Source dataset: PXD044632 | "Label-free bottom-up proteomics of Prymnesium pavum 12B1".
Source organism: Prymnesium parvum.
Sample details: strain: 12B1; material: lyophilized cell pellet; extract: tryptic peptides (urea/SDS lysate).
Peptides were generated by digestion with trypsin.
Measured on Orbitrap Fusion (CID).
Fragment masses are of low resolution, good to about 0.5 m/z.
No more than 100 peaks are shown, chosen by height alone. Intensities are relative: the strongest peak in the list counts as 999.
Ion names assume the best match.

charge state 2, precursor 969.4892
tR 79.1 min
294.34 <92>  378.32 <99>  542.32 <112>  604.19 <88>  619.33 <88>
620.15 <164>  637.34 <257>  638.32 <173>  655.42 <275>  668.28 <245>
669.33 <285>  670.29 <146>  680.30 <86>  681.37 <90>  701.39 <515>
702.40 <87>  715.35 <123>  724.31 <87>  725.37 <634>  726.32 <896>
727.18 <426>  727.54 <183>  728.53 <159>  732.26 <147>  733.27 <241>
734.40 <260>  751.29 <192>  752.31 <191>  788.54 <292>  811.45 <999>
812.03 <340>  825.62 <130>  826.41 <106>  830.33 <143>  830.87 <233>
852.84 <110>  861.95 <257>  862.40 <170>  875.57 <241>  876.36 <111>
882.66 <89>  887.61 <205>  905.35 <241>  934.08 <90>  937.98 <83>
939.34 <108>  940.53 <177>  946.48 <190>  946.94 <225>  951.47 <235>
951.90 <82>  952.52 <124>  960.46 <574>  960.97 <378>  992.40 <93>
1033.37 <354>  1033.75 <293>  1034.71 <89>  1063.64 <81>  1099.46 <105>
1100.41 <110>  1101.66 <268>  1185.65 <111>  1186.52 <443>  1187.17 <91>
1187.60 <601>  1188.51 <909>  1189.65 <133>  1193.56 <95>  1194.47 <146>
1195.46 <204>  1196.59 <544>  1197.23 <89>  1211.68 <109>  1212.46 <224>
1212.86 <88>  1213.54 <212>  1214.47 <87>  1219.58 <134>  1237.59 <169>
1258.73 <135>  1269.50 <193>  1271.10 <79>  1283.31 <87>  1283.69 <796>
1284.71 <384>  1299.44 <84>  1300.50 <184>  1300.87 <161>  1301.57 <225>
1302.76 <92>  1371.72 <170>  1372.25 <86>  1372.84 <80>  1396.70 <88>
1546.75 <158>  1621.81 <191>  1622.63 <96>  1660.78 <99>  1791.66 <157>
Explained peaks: 378.32: y4, 542.32: b5, 604.19: y6, 637.34: b6-18, 655.42: b6, 701.39: y7, 702.40: y7 M+1, 724.31: b7-18, 725.37: b7-17, 788.54: y8, 811.45: y16^2, 861.95: y17^2, 875.57: y9, 905.35: b8, 946.48: y10, 960.46: precursor-18^2, 992.40: b9, 1033.37: y11, 1063.64: b10, 1196.59: y12, 1219.58: b12-18, 1237.59: b12, 1283.69: y13, 1284.71: y13 M+1, 1396.70: y14, 1621.81: y16, 1622.63: y16 M+1
Top candidate: SQTPQISYSASSPLLSSGK 99%
Modified residues: none; Molecular formula: C83H136N22O31; Explained intensity: 36%; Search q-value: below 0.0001; Protein: G-protein coupled receptors family 3 profile domain-containing protein (AB1Y20_019738, A0AB34JVB2); Organism: Prymnesium parvum; Residues whose order the peaks leave open: S1-Q2, P4-Q5, S16-K19